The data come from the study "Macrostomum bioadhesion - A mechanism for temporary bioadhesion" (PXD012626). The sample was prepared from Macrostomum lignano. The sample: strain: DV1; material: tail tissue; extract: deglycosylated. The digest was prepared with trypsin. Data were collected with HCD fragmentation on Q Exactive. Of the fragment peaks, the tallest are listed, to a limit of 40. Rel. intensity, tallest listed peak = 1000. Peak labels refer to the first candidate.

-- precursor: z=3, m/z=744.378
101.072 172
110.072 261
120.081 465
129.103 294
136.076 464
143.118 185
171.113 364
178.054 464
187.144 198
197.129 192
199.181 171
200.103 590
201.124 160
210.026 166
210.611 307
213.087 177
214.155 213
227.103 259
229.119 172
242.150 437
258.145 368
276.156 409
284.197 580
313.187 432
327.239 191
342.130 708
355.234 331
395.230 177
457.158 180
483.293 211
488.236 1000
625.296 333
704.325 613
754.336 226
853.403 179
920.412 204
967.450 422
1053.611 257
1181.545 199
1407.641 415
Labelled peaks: y4 488.24; DPE internal 342.13; y12^2 704.33; AQ internal 200.10; b3 284.20; QL internal 242.15; LAQ internal 313.19; y8 967.45; y12 1407.64; y2 276.16; y2-H2O 258.15; b2 171.11; y5 625.30; b4 355.23; y1-H2O 129.10; imm(H) 110.07; PE internal 227.10; y6 754.34; QL-CO internal 214.16; b5 483.29; y10 1181.55; a4 327.24; a2 143.12; DPED internal 457.16; y7 853.40; DP internal 213.09; imm(Q) 101.07; LD internal 229.12; LD-CO internal 201.12
Proposed sequence: LGLAQLLDPEDVNVEHPDEK
Est. probability: 0.99
Other possibilities: -
Modifications: none; Formula: C97H155N25O35; Backbone bonds with an ion: 12 of 19; Measured neutral mass: 2230.112 Da